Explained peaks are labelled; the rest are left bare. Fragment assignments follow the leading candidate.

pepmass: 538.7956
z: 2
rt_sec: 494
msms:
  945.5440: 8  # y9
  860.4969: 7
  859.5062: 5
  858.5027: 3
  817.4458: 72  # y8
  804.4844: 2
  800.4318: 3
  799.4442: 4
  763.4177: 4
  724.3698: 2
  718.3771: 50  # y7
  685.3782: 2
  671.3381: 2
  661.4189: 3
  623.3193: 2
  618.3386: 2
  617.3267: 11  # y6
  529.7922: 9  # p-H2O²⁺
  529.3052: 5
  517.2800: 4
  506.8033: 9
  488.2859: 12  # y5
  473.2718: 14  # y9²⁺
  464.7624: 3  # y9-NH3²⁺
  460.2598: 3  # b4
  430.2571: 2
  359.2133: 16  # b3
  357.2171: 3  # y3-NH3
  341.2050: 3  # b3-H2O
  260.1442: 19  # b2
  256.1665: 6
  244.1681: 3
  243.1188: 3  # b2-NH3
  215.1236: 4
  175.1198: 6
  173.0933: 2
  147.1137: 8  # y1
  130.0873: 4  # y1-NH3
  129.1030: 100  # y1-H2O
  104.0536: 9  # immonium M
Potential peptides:
#1 MKVTEGGNLK (confidence 0.99)
Calculated monoisotopic mass: 1075.5696 Da; Bond coverage: 6 of 9

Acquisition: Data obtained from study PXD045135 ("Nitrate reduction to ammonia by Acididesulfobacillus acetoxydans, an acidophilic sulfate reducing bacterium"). Sample species: Acididesulfobacillus acetoxydans. Peptides were produced with trypsin as the protease. Fragmentation by HCD; spectra measured on Orbitrap Exploris 480.